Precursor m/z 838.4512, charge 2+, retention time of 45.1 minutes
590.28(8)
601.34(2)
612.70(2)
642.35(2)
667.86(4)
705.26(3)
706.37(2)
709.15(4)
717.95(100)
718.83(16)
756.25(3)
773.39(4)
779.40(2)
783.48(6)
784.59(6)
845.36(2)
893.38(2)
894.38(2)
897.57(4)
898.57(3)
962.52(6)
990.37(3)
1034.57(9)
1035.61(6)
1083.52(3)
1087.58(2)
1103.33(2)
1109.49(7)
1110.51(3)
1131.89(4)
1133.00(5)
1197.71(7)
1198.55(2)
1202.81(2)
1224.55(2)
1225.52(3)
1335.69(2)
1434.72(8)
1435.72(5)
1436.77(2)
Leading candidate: LEVHYHNPLVIEGR - 99%
PTMs: none | Molecular formula: C76H118N22O21 | Share of listed intensity explained: 20% | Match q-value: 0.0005 | Protein's organism: Homo sapiens | Order not shown by the fragments: L1-V3, L9-R14
Marked peaks: y9 at 1034.57; y10 at 1197.71; y7 at 783.48; y9 isotope at 1035.61; a8 at 962.52; y11++ at 667.86; y8 at 897.57; b8 at 990.37; b6 at 779.40; b7 at 893.38; y10 isotope at 1198.55; b5 at 642.35

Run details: Sample organism: Homo sapiens. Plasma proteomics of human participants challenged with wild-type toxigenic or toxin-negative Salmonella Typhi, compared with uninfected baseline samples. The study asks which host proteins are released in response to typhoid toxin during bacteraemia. Proteolysis was carried out with trypsin. Mass spectrometer: LTQ Orbitrap Elite. Fragmentation method: CID. Fragments were measured at unit resolution, so match them within 0.5 m/z.